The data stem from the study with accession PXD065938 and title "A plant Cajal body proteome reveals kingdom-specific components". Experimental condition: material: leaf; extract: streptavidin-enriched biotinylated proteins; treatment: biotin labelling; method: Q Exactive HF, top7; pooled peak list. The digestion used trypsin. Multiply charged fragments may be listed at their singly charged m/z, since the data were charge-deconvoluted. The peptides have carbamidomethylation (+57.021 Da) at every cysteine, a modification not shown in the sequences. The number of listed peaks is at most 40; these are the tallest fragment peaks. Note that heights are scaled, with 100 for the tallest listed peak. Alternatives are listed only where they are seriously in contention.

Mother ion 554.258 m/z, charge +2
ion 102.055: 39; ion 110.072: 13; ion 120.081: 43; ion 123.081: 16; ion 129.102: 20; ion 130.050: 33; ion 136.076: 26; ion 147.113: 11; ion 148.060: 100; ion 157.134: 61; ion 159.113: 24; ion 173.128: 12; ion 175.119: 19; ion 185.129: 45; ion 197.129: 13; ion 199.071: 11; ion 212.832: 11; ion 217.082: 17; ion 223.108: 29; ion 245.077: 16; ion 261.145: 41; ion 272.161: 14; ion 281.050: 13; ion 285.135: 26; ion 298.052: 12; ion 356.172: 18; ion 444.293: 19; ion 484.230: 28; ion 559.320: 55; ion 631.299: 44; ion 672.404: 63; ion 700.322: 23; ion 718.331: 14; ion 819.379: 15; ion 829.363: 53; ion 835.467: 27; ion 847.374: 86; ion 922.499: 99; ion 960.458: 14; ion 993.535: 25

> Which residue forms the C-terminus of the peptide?
E, glutamate.

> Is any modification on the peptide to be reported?
No, there is none to report.

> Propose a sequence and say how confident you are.
  FHAGAFSEIE (0.99)

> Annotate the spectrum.
102.055  imm. E
110.072  imm. H
120.081  imm. F
130.050  y1-H2O
148.060  y1
199.071  int(SE-H2O)
217.082  int(SE)
261.145  y2
285.135  b2
356.172  b3
484.230  b5
631.299  b6
700.322  b7-H2O
718.331  b7
819.379  a8
829.363  b8-H2O
847.374  b8
960.458  b9

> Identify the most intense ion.
Ion: y1. m/z: 148.060. Corresponds to the last residue (E), charge 1+.

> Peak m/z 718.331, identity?
What appears at m/z 718.331 is b7, namely the first 7 residues (FHAGAFS), charge 1+.

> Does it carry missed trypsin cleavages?
No site was missed.